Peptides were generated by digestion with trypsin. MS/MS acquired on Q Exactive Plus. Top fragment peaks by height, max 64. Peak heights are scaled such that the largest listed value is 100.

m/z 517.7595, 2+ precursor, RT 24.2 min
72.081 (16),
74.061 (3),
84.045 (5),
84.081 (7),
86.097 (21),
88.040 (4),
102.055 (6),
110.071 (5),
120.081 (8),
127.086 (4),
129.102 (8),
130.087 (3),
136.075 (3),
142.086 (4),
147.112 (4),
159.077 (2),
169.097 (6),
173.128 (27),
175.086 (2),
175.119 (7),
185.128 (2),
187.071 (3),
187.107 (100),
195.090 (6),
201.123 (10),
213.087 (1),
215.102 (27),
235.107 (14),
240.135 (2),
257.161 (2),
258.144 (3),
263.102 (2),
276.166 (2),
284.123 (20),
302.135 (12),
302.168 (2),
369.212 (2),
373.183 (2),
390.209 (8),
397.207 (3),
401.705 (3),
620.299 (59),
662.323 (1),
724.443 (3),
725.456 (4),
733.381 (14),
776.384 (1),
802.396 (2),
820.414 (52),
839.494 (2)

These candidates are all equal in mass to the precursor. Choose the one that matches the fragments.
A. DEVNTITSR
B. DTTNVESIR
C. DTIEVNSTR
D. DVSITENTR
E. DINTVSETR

Choice D (DVSITENTR). Per candidate, the matched b and y ions number 1 for A, 1 for B, 2 for C, 8 for D and 2 for E.

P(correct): 0.99
Fragment assignments: y1 = 175.119 | y2 = 276.166 | y3 = 390.209 | y5 = 620.299 | y6 = 733.381 | y7 = 820.414 | b2 = 215.102 | b3 = 302.135 | y3-NH3 = 373.183 | y7-H2O = 802.396 | y7-H2O^2 = 401.705 | b3-H2O = 284.123 | b4-H2O = 397.207 | a1 = 88.040 | a2 = 187.107 | internal SI-CO = 173.128 | internal SI = 201.123 | internal SIT = 302.168 | imm. V = 72.081 | imm. T = 74.061 | imm. E-H2O = 84.045 | imm. L/I = 86.097 | imm. E = 102.055